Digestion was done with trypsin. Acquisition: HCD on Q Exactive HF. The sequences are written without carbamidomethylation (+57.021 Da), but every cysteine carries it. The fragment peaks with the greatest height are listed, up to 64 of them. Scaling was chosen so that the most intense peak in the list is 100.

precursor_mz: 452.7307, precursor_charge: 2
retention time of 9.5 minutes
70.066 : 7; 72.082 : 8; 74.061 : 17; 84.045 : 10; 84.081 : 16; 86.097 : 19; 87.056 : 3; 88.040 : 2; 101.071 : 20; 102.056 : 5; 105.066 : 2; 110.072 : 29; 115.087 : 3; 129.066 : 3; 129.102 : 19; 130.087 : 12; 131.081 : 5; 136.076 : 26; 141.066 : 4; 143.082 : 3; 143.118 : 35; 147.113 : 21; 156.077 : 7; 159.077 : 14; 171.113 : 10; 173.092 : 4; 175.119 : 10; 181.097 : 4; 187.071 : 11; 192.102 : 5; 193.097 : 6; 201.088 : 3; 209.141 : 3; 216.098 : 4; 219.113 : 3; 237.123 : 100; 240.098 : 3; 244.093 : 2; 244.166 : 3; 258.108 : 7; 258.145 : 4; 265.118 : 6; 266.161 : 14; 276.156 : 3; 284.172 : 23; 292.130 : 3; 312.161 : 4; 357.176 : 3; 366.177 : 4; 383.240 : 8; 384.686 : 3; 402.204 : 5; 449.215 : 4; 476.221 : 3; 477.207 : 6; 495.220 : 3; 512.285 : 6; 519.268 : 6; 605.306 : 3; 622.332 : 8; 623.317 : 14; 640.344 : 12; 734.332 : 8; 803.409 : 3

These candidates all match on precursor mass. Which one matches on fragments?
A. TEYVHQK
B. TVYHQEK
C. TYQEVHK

TYQEVHK, listed as C.

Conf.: 99%
Peak identities: a(2)+ (237.123) | imm H (110.072) | imm Y (136.076) | y(2)+ (284.172) | y(1)+ (147.113) | imm Q (101.071) | y(1)-H2O+ (129.102) | a(1)+ (74.061) | imm K-NH3 (84.081) | y(2)-H2O+ (266.161) | y(5)-NH3+ (623.317) | y(5)+ (640.344) | y(1)-NH3+ (130.087) | imm E-H2O (84.045) | y(5)-H2O+ (622.332) | imm V (72.082) | y(3)+ (383.240) | internal QE (258.108) | b(2)+ (265.118) | y(4)+ (512.285) | imm E (102.056) | y(6)++ (402.204) | y(5)-NH3++ (312.161) | internal EVH (366.177) | y(6)+ (803.409) | internal YQ (292.130) | internal QEV (357.176) | internal QE-H2O (240.098)